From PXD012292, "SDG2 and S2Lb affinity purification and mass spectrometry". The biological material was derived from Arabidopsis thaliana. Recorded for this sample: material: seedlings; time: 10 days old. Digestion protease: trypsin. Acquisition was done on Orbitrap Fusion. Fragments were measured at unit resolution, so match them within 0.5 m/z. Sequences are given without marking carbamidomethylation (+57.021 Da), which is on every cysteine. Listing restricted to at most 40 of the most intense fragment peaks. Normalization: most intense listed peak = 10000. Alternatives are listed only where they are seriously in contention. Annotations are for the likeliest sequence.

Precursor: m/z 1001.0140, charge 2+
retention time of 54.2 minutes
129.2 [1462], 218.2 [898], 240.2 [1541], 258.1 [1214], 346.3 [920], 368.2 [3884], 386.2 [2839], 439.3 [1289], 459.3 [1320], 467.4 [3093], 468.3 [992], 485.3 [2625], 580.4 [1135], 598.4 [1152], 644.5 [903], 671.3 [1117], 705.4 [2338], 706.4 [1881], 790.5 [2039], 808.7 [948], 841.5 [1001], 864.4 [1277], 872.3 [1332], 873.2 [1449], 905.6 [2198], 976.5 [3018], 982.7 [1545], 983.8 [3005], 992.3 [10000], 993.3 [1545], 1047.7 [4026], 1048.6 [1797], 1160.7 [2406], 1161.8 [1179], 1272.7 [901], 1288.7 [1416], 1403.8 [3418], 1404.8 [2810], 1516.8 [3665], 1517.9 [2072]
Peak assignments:
* 218.2 = y2
* 346.3 = y3
* 459.3 = y4
* 790.5 = y7
* 905.6 = y8
* 976.5 = y9
* 1047.7 = y10
* 1160.7 = y11
* 1288.7 = y12
* 1403.8 = y13
* 1516.8 = y14
* 808.7 = y15^2
* 258.1 = b2
* 386.2 = b3
* 485.3 = b4
* 598.4 = b5
* 841.5 = b7
* 129.2 = y1-H2O
* 240.2 = b2-H2O
* 368.2 = b3-H2O
* 467.4 = b4-H2O
* 580.4 = b5-H2O
* 992.3 = p-H2O^2
* 1048.6 = y10+i
* 1161.8 = y11+i
* 1404.8 = y13+i
* 1517.9 = y14+i
Candidate: EQQVIDQLAADSEDLKAK - very high, 99%
Chemical formula: C84H141N23O33 | Monoisotopic mass: 2000.0062 Da | Share of listed intensity explained: 77% | Observed mass: 2000.013 Da | Order taken from the database: E1-Q2, S12-D14, A17-K18